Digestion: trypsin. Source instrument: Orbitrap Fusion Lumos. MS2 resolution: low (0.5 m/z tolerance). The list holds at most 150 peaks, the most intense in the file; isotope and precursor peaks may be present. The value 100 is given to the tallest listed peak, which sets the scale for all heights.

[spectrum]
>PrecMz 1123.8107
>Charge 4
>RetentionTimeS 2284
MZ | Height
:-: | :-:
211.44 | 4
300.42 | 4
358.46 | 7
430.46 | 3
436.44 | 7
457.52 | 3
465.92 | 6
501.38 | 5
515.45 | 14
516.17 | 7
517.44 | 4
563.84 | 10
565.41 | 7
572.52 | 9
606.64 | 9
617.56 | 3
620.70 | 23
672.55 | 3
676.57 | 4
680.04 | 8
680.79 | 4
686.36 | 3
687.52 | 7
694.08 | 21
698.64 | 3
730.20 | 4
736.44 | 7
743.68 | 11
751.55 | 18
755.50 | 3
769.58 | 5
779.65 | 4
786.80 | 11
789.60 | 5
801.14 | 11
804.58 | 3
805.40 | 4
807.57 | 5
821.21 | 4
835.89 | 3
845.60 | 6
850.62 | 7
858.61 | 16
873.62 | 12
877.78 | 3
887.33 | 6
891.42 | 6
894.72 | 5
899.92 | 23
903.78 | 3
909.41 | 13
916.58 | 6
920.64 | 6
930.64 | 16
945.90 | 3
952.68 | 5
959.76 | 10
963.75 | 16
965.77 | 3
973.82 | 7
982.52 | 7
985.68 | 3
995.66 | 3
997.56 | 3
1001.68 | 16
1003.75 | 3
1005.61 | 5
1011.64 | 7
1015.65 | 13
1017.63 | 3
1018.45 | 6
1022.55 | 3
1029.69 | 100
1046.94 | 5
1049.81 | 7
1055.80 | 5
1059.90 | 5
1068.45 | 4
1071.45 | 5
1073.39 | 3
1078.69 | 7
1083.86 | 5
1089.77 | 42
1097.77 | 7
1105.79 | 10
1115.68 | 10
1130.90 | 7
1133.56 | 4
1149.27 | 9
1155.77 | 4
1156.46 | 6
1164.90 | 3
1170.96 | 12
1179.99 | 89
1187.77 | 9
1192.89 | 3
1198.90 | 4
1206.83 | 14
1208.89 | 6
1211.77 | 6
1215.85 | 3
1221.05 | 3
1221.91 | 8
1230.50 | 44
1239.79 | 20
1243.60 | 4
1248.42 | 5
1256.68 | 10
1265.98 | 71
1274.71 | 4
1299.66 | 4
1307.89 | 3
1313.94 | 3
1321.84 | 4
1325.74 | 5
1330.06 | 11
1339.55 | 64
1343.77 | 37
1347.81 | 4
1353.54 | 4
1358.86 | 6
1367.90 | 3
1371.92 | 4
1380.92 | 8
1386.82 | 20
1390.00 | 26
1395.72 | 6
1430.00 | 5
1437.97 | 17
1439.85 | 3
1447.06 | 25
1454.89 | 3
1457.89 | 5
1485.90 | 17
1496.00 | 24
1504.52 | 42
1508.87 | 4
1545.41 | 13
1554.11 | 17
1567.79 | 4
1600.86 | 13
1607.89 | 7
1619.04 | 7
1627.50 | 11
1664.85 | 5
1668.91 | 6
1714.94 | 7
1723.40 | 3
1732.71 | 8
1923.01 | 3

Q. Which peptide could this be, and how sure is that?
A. IADIAHDHGVPLFVDNTFATPYLC(cam)RPLDHGADLVWESTTK
Confidence in the match: very strong

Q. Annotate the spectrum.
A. b3 300.42 | y4 436.44 | b9²⁺ 465.92 | b10²⁺ 515.45 | b11²⁺ 563.84 | y5 565.41 | b12²⁺ 620.70 | b13²⁺ 694.08 | b7 736.44 | b14²⁺ 743.68 | y6 751.55 | y14²⁺ or y20³⁺ 786.80 | b15²⁺ 801.14 | y7 850.62 | b8 873.62 | b9 930.64 | y8 963.75 | a10 1001.68 | b10-H2O 1011.64 | b10 1029.69 | y9 1078.69 | b30³⁺ 1115.68 | y20-H2O²⁺ 1170.96 | y20²⁺ 1179.99 | y11 1206.83 | y21²⁺ 1230.50 | b12 1239.79 | y22²⁺ 1265.98 | y23²⁺ 1339.55 | y12 1343.77 | y24-H2O²⁺ 1380.92 | b13 1386.82 | y24²⁺ 1390.00 | y25-H2O²⁺ 1437.97 | y25²⁺ 1447.06 | b14 1485.90 | y26²⁺ 1504.52 | y27²⁺ 1554.11 | b15 1600.86 | y28²⁺ 1627.50 | y15 1668.91 | b16 1714.94 | y30²⁺ 1732.71